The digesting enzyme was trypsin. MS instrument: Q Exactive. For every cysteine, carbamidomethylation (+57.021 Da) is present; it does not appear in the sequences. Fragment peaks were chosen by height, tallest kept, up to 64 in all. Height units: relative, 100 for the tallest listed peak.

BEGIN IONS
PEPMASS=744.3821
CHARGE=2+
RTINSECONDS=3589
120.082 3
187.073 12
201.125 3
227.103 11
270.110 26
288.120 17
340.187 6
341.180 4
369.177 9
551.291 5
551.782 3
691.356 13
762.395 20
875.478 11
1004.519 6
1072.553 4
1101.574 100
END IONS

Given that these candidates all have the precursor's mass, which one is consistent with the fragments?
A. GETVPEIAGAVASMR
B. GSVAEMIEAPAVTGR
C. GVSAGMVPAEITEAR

Best fit: A
Matched b and y ion counts: 8 for A, 0 for B and 0 for C.

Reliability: almost certain, 99%
Peak annotations: b(2) (187.073) | TV internal (201.125) | PE internal (227.103) | b(3)-H2O (270.110) | b(3) (288.120) | PEI internal (340.187) | b(4)-H2O (369.177) | y(11)²⁺ (551.291) | y(7) (691.356) | y(8) (762.395) | y(9) (875.478) | y(10) (1004.519) | y(11) (1101.574)